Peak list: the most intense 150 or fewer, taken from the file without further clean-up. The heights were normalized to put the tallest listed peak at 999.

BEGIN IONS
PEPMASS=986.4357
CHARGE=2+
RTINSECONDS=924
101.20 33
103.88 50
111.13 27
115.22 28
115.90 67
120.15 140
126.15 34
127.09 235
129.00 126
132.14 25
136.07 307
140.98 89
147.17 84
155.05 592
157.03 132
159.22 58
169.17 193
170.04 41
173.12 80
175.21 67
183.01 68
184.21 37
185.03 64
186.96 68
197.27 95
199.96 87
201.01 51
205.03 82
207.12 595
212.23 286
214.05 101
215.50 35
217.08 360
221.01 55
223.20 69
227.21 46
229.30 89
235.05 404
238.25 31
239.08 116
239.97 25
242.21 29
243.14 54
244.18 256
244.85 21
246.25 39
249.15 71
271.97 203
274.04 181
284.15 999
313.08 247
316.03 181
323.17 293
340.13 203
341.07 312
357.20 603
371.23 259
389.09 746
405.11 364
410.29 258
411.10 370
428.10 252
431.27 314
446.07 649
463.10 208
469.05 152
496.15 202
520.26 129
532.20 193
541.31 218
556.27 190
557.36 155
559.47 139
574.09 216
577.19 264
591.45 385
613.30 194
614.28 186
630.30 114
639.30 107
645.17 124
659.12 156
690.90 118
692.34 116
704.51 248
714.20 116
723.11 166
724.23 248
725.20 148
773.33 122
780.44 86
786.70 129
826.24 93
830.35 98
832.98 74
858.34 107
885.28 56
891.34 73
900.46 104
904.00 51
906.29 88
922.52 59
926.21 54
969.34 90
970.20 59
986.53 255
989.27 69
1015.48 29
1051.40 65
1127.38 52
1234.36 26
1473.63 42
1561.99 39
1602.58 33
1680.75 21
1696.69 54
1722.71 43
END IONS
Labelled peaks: 389.09 [y4] | 446.07 [y5] | 207.12 [a2] | 235.05 [y2 or b2] | 591.45 [b5] | 217.08 [b2-H2O] | 136.07 [imm. Y] | 428.10 [y5-H2O] | 704.51 [b6] | 574.09 [y6 or b5-NH3] | 556.27 [y6-H2O] | 274.04 [y3-H2O] | 120.15 [imm. F] | 989.27 [b9] | 1234.36 [b11-NH3] | 1680.75 [b15]
Possible peptides: {"AYLQDLVEGM[Oxidation]DFQGPGES": "90%"}
Modifications: oxidation on M10
Formula: C85H126N20O32S
Matched intensity: 26%
Stretches of unproven order: A1-D5, V7-G9, M10-Q13, G16-S18

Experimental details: Cell lysates digested, fractionated, analysed by LC-MS/MS on an Orbitrap Fusion Lumos. The peptides come from proteins digested with trypsin. Source instrument: Orbitrap Fusion Lumos. MS2 resolution: low (0.5 m/z tolerance).